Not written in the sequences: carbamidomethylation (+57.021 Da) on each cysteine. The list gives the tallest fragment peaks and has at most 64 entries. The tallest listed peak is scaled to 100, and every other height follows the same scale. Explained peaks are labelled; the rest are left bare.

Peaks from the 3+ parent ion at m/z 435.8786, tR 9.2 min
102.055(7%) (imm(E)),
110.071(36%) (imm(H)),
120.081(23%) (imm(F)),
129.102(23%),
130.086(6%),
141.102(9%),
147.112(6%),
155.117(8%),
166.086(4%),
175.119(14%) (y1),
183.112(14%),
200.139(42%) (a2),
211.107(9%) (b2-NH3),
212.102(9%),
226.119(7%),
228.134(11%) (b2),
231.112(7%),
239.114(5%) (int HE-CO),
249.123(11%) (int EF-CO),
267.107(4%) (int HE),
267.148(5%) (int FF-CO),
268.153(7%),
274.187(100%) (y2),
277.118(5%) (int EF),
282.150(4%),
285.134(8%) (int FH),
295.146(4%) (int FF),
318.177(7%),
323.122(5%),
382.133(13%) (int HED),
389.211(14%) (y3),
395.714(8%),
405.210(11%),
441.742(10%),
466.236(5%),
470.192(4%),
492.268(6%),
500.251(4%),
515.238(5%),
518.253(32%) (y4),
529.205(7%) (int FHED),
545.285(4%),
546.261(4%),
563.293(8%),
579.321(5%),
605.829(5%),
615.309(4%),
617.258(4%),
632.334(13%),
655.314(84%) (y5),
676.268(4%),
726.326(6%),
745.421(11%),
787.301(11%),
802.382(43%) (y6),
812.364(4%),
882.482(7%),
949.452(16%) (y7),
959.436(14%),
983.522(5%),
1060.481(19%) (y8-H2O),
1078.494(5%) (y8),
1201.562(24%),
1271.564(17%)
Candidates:
* NLEFFHEDVR (prob. 99%)
Modifications: none | Molecular formula: C59H84N16O18 | Explained intensity: 62% | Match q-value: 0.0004 | Precursor neutral mass: 1304.614 Da | Order not shown by the fragments: N1-L2

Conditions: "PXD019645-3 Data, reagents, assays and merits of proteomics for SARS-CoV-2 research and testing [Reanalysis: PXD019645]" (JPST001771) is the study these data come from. The study provides deep proteomes of cell line models used in SARS-CoV-2 research (Calu-3, Caco-2, ACE2-transfected A549, Vero E6) and follows proteome changes upon SARS-CoV-2 infection of Vero E6 cells. It also builds spectral libraries for DIA and PRM assays of viral proteins. Recorded for this sample: material: cells. The digest was prepared with trypsin. What were the spectra measured on? Orbitrap Fusion Lumos.